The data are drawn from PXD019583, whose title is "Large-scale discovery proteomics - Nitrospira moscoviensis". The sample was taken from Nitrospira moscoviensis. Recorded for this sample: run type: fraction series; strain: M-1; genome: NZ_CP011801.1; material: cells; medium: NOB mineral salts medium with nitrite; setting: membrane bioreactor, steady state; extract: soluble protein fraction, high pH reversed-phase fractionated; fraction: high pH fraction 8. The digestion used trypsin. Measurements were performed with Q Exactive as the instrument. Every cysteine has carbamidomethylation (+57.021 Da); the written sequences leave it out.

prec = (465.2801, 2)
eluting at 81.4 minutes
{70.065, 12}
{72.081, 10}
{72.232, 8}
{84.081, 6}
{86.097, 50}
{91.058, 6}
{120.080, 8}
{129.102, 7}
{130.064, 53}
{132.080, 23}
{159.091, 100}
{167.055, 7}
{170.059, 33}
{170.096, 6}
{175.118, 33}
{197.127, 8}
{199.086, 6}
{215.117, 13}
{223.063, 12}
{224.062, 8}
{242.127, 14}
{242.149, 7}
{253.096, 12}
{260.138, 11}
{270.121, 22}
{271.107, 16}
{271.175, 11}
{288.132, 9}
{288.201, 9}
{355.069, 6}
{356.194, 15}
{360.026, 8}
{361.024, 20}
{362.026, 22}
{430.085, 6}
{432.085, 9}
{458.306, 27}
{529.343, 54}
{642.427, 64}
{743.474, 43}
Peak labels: 175.118 = y1 | 288.201 = y2 | 458.306 = y4 | 529.343 = y5 | 642.427 = y6 | 743.474 = y7 | 288.132 = b2 | 271.175 = y2-NH3 | 270.121 = b2-H2O | 260.138 = a2 | 242.149 = internal LAG | 86.097 = L/I immonium | 159.091 = W immonium
Putative peptide: WTLAGLLR - high, 99%
PTMs: none | Molecular formula: C44H72N12O10 | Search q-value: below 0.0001 | Protein match: lipopolysaccharide heptosyltransferase II (gmhB, A0A0K2GGF9) | Neutral mass: 928.546 Da | Order not fixed by the main ion series: G5-L6